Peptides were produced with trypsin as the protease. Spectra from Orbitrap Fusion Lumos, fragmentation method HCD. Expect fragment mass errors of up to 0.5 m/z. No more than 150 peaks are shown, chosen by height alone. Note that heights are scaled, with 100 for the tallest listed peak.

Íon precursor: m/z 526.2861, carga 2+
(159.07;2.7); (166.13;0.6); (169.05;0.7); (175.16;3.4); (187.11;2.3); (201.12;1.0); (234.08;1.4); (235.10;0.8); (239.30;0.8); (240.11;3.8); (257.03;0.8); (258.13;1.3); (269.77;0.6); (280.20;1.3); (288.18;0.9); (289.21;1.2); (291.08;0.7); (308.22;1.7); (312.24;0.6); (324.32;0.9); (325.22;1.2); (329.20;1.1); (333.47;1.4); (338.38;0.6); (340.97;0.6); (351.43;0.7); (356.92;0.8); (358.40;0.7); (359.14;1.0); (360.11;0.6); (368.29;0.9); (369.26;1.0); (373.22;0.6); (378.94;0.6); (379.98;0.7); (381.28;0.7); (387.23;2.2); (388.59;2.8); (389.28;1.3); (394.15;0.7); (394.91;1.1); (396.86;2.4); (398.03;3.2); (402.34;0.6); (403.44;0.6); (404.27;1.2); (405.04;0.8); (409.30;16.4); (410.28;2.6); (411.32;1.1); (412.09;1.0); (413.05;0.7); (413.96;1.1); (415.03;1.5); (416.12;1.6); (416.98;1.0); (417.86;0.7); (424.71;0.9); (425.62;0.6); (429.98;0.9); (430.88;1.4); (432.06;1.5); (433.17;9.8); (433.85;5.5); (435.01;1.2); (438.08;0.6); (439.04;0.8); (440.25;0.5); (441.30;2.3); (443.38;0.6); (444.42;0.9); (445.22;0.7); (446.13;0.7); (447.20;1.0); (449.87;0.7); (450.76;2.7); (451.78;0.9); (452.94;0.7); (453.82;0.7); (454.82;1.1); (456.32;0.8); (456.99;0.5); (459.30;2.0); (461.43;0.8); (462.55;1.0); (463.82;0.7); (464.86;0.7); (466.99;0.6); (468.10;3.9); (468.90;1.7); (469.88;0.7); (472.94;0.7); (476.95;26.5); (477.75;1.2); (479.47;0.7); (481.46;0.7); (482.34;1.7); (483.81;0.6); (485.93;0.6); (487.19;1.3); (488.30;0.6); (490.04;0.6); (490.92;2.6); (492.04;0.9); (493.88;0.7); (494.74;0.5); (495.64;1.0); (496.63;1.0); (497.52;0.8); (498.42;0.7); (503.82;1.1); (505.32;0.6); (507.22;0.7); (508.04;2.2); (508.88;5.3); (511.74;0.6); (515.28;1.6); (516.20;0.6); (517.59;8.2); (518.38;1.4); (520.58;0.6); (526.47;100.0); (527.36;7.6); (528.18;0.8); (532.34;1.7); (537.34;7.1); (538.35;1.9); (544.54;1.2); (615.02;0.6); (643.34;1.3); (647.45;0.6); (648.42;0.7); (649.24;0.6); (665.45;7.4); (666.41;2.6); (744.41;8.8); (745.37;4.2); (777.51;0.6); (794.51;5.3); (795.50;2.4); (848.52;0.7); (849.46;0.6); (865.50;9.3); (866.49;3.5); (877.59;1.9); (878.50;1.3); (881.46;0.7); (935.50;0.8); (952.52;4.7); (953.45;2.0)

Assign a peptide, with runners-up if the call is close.
VSAEQKPHR
ID confidence: confident, 99%
Lower-ranked matches: n/a

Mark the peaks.
159.07	a2
175.16	y1
187.11	b2
240.11	b3-H2O
312.24	y2
369.26	b4-H2O
387.23	b4
398.03	y6++
409.30	y3
410.28	y3 isotope
433.17	y7++
476.95	y8++
515.28	b5
516.20	b5 isotope
517.59	precursor-H2O++
537.34	y4
538.35	y4 isotope
643.34	b6
665.45	y5
666.41	y5 isotope
794.51	y6
795.50	y6 isotope
865.50	y7
866.49	y7 isotope
952.52	y8
953.45	y8 isotope

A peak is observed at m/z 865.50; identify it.
The ion observed at m/z 865.50 is y7. It represents the last 7 residues (AEQKPHR), charge 1+.